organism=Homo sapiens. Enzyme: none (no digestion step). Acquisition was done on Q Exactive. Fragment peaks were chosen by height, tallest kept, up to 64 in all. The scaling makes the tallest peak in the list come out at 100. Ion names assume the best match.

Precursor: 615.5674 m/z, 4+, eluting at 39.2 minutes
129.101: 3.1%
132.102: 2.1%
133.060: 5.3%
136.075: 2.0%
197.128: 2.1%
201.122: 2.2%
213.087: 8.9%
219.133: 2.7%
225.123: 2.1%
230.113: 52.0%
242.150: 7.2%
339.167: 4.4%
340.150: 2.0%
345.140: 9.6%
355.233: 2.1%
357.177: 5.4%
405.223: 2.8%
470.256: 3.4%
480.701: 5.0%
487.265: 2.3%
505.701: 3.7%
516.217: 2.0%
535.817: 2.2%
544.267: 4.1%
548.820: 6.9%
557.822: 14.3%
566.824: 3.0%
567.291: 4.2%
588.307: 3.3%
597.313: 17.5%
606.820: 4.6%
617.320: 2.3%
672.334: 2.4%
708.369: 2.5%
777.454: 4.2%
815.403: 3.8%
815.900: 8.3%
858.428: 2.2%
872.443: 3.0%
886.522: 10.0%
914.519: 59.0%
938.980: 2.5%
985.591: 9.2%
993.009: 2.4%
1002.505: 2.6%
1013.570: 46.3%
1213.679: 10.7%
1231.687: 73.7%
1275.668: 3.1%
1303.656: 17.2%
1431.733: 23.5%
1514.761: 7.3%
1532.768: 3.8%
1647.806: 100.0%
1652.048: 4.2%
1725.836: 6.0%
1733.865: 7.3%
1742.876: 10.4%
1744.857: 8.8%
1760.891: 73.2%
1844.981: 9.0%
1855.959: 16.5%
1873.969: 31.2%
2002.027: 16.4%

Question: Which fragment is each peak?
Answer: 133.060 = y1, 213.087 = y2-17, 230.113 = y2, 242.150 = LQ internal, 345.140 = y3, 355.233 = LLQ internal, 357.177 = QID internal, 405.223 = b4, 567.291 = b10^2+, 815.403 = b15-18^2+, 815.900 = b15-17^2+, 993.009 = b18-17^2+, 1431.733 = b13, 1514.761 = b14-18, 1532.768 = b14, 1647.806 = b15, 1742.876 = b16-18, 1760.891 = b16, 1855.959 = b17-18, 1873.969 = b17, 2002.027 = b18

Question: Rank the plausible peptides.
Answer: GPIHKNQKDDVAQTDLLQIDPN [firm, 99%]

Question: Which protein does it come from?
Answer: Amino acid transporter heavy chain SLC3A2 (SLC3A2, P08195), residues 262 to 283.

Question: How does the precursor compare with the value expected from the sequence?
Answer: The calculated m/z equals 615.5686; accordingly, the error equals -1.9 ppm.